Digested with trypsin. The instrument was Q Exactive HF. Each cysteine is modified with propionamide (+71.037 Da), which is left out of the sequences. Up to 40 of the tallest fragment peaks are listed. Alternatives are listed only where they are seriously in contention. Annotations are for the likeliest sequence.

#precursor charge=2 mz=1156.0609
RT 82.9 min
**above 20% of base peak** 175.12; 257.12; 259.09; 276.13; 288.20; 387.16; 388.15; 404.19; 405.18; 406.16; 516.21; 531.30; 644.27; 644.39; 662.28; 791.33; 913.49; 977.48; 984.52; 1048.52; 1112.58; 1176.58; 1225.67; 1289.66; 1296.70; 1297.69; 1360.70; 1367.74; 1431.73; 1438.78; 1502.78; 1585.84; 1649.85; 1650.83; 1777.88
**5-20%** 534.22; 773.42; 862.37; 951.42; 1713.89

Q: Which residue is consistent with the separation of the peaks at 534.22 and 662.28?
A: The difference is 128.06, which corresponds to glutamine (Q), residue mass 128.06.

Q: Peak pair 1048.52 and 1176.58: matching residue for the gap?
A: The separation is 128.06, consistent with glutamine (Q) at residue mass 128.06.

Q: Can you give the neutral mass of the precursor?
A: Neutral mass = 2 × (m/z − 1.00728) = 2310.107 Da.

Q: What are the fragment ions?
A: y1 175.12, internal QQ 257.12, b2 259.09, internal FQ 276.13, y2 288.20, internal EFQ-H2O 387.16, b3-H2O 388.15, internal FQQ 404.19, internal EFQ 405.18, b3 406.16, b4-H2O 516.21, y4 531.30, b4 534.22, b5-H2O 644.27, y5 644.39, b5 662.28, y6 773.42, b6-H2O 791.33, b7-H2O 862.37, y8-CH4SO 913.49, b8 951.42, y8 977.48, y9-CH4SO 984.52, y9 1048.52, y10-CH4SO 1112.58, y10 1176.58, y11-CH4SO 1225.67, y11 1289.66, y12-CH4SO 1296.70, y12 1360.70, y13-CH4SO 1367.74, y13 1431.73, y14-CH4SO 1438.78, y14 1502.78, y15-CH4SO 1585.84, y15 1649.85, y16 1777.88

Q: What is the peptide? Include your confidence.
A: EEFQQFAAALQAGM(ox)EIGWLR, probability 99%